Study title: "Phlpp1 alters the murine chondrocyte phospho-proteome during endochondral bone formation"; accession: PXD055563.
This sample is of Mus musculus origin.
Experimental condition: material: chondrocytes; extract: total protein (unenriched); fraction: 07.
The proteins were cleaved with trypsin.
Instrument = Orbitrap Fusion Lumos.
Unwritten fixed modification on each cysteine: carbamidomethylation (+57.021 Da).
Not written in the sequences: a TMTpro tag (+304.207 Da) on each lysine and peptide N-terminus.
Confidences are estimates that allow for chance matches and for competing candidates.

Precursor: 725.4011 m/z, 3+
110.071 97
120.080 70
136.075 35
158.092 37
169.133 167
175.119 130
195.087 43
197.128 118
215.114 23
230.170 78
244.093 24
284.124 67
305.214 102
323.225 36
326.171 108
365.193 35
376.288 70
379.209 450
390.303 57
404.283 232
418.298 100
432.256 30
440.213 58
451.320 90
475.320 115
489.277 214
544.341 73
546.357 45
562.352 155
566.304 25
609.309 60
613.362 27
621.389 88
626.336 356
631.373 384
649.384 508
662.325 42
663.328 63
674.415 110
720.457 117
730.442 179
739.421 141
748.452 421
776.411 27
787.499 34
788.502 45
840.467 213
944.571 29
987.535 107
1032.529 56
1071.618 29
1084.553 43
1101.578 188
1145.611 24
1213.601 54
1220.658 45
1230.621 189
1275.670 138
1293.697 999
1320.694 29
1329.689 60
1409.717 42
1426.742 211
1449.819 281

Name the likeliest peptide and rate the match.
* VASSVPVENFTIHGGLSR (prob. 99%)

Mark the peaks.
110.071: H immonium
120.080: F immonium
158.092: y1-NH3
169.133: internal-VP-CO
175.119: y1
195.087: internal-HG
197.128: internal-VP
244.093: internal-EN
305.214: intact tag
326.171: internal-PVE
365.193: internal-IHGG
376.288: a1
404.283: b1
432.256: y4
440.213: internal-PVEN
475.320: b2
489.277: y5
544.341: b3-H2O
562.352: b3
609.309: y6-NH3
621.389: a4
626.336: y6
631.373: b4-H2O
649.384: b4
720.457: a5
730.442: b5-H2O
739.421: y7
748.452: b5
840.467: y8
944.571: b7
987.535: y9
1084.553: y10-NH3
1101.578: y10
1213.601: y11-NH3
1230.621: y11
1329.689: y12
1409.717: y13-NH3
1426.742: y13
Likely interfering peptide: LQQLPADFGR [z=2] - y3 379.209, b2 546.357, y6 662.325, b3 674.415, b4 787.499